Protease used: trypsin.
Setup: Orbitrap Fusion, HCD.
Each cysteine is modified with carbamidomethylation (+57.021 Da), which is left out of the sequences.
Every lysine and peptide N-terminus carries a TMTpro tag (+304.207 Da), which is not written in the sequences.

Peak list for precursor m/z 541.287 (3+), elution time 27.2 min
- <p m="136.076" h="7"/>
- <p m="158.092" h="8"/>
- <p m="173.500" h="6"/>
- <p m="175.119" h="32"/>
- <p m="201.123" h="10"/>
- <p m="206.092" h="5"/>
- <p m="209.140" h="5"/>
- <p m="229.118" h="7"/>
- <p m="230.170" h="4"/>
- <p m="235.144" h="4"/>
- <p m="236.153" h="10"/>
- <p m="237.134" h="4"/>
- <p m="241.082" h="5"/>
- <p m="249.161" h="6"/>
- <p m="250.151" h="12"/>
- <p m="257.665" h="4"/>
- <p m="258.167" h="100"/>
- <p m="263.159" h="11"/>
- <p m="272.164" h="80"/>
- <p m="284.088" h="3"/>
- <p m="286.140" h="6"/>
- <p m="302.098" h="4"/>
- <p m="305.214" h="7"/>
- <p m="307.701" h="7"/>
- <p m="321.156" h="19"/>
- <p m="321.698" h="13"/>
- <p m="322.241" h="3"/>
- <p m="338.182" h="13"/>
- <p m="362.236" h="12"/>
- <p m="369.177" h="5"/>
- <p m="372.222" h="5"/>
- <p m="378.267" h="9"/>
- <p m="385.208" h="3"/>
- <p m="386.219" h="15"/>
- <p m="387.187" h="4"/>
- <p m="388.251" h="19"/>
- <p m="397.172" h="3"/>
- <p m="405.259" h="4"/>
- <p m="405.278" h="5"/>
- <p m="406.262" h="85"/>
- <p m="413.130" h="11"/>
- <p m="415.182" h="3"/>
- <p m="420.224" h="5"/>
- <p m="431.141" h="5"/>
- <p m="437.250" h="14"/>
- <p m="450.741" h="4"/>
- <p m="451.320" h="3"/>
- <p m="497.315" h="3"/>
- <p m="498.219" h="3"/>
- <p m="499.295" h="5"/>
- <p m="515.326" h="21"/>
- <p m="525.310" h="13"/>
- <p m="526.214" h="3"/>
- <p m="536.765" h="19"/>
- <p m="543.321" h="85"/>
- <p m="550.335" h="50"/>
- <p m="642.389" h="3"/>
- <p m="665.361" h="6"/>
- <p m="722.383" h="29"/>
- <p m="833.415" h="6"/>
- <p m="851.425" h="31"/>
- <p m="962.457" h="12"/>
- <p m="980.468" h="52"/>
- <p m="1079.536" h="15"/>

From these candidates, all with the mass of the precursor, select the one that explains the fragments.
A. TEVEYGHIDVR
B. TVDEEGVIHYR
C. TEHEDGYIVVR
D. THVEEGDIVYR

Choose D, THVEEGDIVYR. Ion matches (b and y): 2 for A, 3 for B, 2 for C and 17 for D.

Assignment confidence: firm, 99%
Marked peaks: 136.076 is imm. Y, 158.092 is y1-NH3, 175.119 is y1, 201.123 is internal-VE-CO, 209.140 is internal-HV-CO, 229.118 is internal-VE, 237.134 is internal-HV, 263.159 is b2-H2O++, 272.164 is b2++, 284.088 is internal-EGD-H2O, 286.140 is internal-GDI, 302.098 is internal-EGD, 305.214 is cleaved tag, 321.156 is y2-NH3, 321.698 is b3++, 338.182 is y2, 378.267 is a1, 385.208 is internal-GDIV, 386.219 is b4++, 406.262 is b1, 415.182 is internal-VEEG, 420.224 is y3-NH3, 431.141 is internal-EEGD, 437.250 is y3, 450.741 is b5++, 515.326 is a2, 525.310 is b2-H2O, 536.765 is b7++, 543.321 is b2, 550.335 is y4, 642.389 is b3, 665.361 is y5, 722.383 is y6, 833.415 is y7-H2O, 851.425 is y7, 962.457 is y8-H2O, 980.468 is y8, 1079.536 is y9